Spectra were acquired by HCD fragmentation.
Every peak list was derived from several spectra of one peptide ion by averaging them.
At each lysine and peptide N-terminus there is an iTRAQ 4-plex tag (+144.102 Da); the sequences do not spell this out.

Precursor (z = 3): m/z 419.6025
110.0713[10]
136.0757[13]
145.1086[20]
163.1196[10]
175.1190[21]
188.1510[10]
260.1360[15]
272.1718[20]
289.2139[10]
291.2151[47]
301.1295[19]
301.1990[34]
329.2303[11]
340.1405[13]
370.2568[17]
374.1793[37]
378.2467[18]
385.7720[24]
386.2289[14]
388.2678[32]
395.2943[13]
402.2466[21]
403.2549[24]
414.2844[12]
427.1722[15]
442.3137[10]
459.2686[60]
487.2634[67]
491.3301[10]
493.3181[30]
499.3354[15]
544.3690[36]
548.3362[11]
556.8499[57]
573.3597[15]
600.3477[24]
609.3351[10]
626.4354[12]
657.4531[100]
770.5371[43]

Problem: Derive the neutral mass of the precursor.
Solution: The neutral mass is 1255.786 Da, from (m/z − 1.00728) × 3.

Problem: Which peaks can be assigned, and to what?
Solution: 657.4531 y4, 487.2634 b3, 459.2686 a3, 770.5371 y5, 374.1793 b2, 544.3690 y3, 493.3181 b6(2+), 600.3477 b4, 385.7720 y5(2+), 175.1190 y1, 272.1718 y2, 145.1086 intact tag, 370.2568 internal KP, 499.3354 y7(2+), 260.1360 b1, 329.2303 y4(2+), 442.3137 y6(2+)

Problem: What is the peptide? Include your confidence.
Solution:
  DNIIIKPR, 99%

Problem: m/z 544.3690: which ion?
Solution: Peak m/z 544.3690 -> y3: the last 3 residues (KPR), charge 1+.

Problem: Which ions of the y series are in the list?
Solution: y1, y2, y3, y4, y5, y6 and y7.

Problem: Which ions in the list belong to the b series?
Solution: b1, b2, b3, b4 and b6.